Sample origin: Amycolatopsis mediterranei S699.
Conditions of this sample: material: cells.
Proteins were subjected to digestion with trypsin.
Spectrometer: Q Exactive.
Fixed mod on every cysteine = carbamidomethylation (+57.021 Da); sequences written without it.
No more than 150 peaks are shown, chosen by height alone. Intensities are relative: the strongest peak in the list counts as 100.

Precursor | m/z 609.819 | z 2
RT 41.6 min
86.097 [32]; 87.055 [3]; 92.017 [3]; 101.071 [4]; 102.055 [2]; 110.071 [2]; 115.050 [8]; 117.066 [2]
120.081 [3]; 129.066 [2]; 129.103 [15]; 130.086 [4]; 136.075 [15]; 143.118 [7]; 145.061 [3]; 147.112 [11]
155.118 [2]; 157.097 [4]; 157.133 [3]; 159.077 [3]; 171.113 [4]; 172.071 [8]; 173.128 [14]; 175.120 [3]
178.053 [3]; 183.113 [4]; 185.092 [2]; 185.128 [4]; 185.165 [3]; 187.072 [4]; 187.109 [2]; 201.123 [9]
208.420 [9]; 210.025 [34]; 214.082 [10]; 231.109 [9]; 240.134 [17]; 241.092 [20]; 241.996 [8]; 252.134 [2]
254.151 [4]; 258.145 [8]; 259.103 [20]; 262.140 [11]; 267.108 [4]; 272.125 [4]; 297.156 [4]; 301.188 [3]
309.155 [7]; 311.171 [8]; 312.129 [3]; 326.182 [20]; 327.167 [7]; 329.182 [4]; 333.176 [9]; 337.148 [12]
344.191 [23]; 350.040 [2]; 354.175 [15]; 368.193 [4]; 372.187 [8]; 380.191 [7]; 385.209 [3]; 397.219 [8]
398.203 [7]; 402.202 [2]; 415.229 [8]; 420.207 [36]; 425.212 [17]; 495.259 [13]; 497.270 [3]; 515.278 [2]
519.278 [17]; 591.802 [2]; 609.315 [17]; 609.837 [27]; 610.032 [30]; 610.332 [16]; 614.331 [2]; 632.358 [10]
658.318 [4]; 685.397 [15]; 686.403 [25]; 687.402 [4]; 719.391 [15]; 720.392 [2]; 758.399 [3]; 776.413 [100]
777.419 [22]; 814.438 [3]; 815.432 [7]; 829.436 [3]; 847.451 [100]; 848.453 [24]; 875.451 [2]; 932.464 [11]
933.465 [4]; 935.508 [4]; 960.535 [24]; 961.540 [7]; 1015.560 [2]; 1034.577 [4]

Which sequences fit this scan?
GGGSLAGSIVSADK
Assignment confidence: 99%
Competing matches: none

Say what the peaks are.
immonium L/I = 86.10 | a2 = 87.06 | internal-AG-CO = 101.07 | b2 = 115.05 | internal-GS-CO = 117.07 | internal-AG = 129.07 | y1-H2O = 129.10 | y1-NH3 = 130.09 | internal-GS = 145.06 | y1 = 147.11 | internal-LA-CO = 157.13 | internal-SA = 159.08 | b3 = 172.07 | internal-SL-CO = 173.13 | internal-SL-H2O = 183.11 | internal-LA = 185.13 | internal-AD = 187.07 | internal-VS = 187.11 | internal-SL = 201.12 | a4 = 231.11 | internal-GSL-H2O = 240.13 | b4-H2O = 241.09 | internal-GSL = 258.15 | b4 = 259.10 | y2 = 262.14 | internal-GSLA = 329.18 | y3 = 333.18 | a5 = 344.19 | b5-H2O = 354.18 | b5 = 372.19 | y4-H2O = 402.20 | y4 = 420.21 | b6-H2O = 425.21 | y11-H2O++ = 515.28 | y5 = 519.28 | y6 = 632.36 | y7 = 719.39 | y7 13C = 720.39 | y8-H2O = 758.40 | y8 = 776.41 | y8 13C = 777.42 | y9-H2O = 829.44 | y9 = 847.45 | y9 13C = 848.45 | y10 = 960.54 | y10 13C = 961.54